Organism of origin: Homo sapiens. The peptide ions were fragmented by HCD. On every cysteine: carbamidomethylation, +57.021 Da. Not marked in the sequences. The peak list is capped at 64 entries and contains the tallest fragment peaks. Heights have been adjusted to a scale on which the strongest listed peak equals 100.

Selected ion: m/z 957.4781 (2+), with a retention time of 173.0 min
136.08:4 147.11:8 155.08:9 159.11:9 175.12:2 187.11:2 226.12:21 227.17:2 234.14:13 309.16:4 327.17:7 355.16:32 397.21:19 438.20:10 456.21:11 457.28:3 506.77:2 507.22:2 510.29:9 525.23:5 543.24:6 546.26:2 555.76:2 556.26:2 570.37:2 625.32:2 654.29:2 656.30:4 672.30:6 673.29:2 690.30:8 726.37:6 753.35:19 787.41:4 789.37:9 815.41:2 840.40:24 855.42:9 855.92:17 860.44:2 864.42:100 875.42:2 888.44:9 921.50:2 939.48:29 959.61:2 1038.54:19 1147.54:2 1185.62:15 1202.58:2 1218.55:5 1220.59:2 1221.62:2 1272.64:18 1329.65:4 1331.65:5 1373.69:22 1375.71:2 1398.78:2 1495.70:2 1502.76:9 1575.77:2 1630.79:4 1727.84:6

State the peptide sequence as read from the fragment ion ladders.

Neutral precursor mass: 1912.942 Da, from m/z 957.4781 at charge 2+.

For the y series, read from the C-terminus and start from water plus a proton (19.018):
y1 147.11: +128.09 = K
y2 234.14: +87.03 = S
y3 397.21: +163.07 = Y
y4 510.29: +113.08 = L/I
y5 625.32: +115.03 = D
y6 726.37: +101.05 = T
y7 840.40: +114.03 = N
y8 939.48: +99.08 = V
y9 1038.54: +99.06 = V
y10 1185.62: +147.08 = F
y11 1272.64: +87.02 = S
y12 1373.69: +101.05 = T
y 1630.79: +257.10 = a gap consistent with A + W, or C(+57.02) + P, or E + Q
y 1727.84: +97.05 = P
Spacing between the final y ion and MH+: 186.11 = a gap consistent with S + V

That gives <gap 186.11>P<gap 257.10>TSFVVNTDLYSK; these steps do not settle the rest. Any L could be I.

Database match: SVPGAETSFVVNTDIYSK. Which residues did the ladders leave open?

SV accounts for the 186.11 gap (calc. 186.100).
GAE accounts for the 257.10 gap (calc. 257.101).
Whole peptide: calculated 1912.942 Da, measured 1912.942.

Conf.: 99%
Labelled peaks: {"136.08": "Imm-Y", "147.11": "y1", "155.08": "int(PG)", "159.11": "a2", "187.11": "b2", "226.12": "int(PGA)", "234.14": "y2", "355.16": "int(PGAE)", "397.21": "y3", "456.21": "int(PGAET)", "510.29": "y4", "543.24": "int(PGAETS)", "625.32": "y5", "726.37": "y6", "840.40": "y7", "855.42": "y16-H2O++", "855.92": "y16-NH3++", "864.42": "y16++", "939.48": "y8", "1038.54": "y9", "1185.62": "y10", "1272.64": "y11", "1373.69": "y12", "1630.79": "y15", "1727.84": "y16"}